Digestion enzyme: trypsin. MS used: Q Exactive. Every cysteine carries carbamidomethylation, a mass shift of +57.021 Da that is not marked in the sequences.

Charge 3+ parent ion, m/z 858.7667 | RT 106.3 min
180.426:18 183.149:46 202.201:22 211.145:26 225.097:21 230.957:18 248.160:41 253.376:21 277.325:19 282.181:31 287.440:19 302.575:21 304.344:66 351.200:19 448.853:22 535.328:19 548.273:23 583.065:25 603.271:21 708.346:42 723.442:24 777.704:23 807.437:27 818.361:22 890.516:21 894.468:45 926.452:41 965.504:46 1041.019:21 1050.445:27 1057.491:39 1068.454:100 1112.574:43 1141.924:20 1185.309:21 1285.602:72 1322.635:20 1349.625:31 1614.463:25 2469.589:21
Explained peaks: 1068.454 b8, 965.504 y9, 894.468 y8, 1112.574 y10, 248.160 y2, 1349.625 b11, 282.181 int. PIA, 807.437 y7, 1050.445 b8-H2O, 548.273 y10-NH3^2, 818.361 b6, 603.271 b4
Matches: {"REMWNTYSPIALFASAQNFVTK": 0.90}
Molecular formula: C118H176N30O33S
Calculated monoisotopic mass: 2573.2737 Da
Precursor error: +1.8 ppm
Explained intensity: 37%
Bond coverage: 9 of 21
Residues whose order the peaks leave open: R1-W4, N5-T6, Y7-S8, P9-A11, A16-V20, T21-K22